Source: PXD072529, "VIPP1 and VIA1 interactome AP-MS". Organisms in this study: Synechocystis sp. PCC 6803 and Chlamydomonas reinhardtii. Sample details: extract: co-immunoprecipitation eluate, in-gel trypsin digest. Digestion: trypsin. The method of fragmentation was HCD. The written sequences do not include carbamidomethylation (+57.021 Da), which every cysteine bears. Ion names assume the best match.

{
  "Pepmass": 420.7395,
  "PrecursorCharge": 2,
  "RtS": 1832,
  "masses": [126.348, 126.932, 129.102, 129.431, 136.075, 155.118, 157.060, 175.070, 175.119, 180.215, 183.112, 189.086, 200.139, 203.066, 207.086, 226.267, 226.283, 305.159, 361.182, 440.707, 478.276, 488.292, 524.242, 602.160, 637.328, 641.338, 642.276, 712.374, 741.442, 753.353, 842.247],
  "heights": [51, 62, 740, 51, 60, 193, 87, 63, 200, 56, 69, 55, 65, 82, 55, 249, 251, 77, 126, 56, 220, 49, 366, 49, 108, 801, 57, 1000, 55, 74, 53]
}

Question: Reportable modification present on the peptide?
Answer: No reportable modification.

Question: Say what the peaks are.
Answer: y6 (712.374), y5 (641.338), y4 (478.276), y1 (175.119), y2-NH3 (305.159), b2-NH3 (183.112), b2 (200.139), imm. Y (136.075)

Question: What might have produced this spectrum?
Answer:
1. KAYGVFR, probability 0.99

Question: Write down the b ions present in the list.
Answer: b2.

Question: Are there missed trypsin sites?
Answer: 1: after K1.

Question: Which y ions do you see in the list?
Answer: y1, y4, y5 and y6.